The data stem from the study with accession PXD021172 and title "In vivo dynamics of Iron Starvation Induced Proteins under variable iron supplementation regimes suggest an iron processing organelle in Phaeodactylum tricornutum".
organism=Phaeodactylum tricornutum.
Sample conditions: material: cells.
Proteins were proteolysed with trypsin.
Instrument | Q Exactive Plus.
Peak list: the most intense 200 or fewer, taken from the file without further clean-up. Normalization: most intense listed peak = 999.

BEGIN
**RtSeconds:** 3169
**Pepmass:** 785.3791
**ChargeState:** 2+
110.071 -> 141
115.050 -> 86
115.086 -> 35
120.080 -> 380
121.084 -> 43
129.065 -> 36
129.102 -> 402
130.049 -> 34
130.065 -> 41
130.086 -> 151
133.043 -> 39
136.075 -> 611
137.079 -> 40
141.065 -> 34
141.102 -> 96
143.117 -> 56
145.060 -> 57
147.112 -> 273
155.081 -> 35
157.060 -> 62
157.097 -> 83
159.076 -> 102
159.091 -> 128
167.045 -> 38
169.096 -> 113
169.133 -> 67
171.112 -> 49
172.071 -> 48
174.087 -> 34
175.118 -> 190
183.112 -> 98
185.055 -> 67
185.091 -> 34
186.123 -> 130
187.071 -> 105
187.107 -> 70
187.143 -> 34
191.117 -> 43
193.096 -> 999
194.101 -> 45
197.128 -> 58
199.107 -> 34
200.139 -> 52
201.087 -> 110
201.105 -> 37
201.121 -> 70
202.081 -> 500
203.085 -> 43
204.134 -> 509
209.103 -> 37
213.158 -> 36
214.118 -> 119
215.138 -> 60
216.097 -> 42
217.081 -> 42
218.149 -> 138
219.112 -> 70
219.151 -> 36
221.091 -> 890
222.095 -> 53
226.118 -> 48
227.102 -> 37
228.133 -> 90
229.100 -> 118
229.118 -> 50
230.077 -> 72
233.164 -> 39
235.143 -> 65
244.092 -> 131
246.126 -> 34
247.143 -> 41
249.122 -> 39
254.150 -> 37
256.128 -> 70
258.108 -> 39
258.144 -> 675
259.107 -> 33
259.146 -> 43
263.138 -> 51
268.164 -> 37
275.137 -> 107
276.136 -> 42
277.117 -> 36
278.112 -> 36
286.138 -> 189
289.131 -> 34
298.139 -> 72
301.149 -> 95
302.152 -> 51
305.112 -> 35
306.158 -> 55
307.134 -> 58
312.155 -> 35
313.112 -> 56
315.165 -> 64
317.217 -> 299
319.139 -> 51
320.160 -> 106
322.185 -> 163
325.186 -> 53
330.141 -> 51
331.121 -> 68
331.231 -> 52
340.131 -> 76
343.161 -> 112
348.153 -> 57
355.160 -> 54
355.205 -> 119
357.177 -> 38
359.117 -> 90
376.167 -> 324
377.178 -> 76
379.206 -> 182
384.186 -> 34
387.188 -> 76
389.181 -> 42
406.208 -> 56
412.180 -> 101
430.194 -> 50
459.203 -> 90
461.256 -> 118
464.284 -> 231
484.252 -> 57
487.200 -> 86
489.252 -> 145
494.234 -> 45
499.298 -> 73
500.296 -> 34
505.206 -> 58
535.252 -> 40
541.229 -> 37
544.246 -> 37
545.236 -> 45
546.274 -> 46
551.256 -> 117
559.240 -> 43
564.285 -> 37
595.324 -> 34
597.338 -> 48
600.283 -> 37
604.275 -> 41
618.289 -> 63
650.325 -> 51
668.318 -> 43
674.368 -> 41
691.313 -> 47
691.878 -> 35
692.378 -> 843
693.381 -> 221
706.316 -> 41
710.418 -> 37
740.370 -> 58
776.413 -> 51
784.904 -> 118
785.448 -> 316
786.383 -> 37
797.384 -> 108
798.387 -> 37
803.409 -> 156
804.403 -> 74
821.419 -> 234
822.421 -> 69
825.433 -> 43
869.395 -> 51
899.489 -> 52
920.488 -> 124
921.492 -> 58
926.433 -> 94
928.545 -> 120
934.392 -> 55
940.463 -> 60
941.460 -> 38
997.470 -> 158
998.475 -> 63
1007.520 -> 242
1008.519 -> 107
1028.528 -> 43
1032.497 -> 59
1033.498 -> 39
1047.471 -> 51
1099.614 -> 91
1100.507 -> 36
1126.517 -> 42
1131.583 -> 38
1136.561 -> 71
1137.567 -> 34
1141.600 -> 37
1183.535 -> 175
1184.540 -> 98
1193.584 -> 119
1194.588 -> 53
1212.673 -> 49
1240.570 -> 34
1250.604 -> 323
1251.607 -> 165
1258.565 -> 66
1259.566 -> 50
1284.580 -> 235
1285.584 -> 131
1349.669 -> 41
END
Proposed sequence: GYVGGESVEPMFIGK
Reliability: probable
Close rivals: nothing close
Monoisotopic mass: 1568.7545 Da; Mass error: -6.9 ppm; Intensity explained: 50%; Cleavages seen: 13 of 14; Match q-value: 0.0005; From protein: Uncharacterized protein (PTTT1_LOCUS15980, A0A8J9X2R9); Neutral mass: 1568.744 Da; Stretches of unproven order: G1-Y2
Assignments: 115.05 = int(GG); 120.08 = imm F; 121.08 = imm F iso1; 129.10 = y(1)-H2O+; 130.09 = y(1)-NH3+; 136.08 = imm Y; 137.08 = imm Y iso1; 143.12 = int(IG-CO); 147.11 = y(1)+; 157.10 = int(VG); 159.08 = int(GE-CO); 171.11 = int(IG); 186.12 = y(2)-H2O+; 187.07 = int(GE); 187.11 = y(2)-NH3+; 193.10 = a(2)+; 194.10 = a(2)+ iso1; 199.11 = int(EP-CO); 201.11 = int(PM-CO); 201.12 = int(VE-CO); 204.13 = y(2)+; 214.12 = int(VGG); 217.08 = int(ES); 221.09 = b(2)+; 222.10 = b(2)+ iso1; 227.10 = int(EP); 229.10 = int(PM); 229.12 = int(VE); 235.14 = int(YV-CO); 244.09 = int(GGE); 263.14 = int(YV); 317.22 = y(3)+; 320.16 = b(3)+; 331.12 = int(GGES); 343.16 = int(VGGE); 376.17 = int(PMF); 377.18 = b(4)+; 464.28 = y(4)+; 489.25 = int(PMFI); 505.21 = int(EPMF); 545.24 = b(6)-H2O+; 546.27 = int(PMFIG); 595.32 = y(5)+; 692.38 = y(6)+; 693.38 = y(6)+ iso1; 803.41 = y(7)-H2O+; 821.42 = y(7)+; 822.42 = y(7)+ iso1; 920.49 = y(8)+; 921.49 = y(8)+ iso1; 1007.52 = y(9)+; 1008.52 = y(9)+ iso1; 1136.56 = y(10)+; 1137.57 = y(10)+ iso1; 1193.58 = y(11)+; 1194.59 = y(11)+ iso1; 1250.60 = y(12)+; 1251.61 = y(12)+ iso1; 1349.67 = y(13)+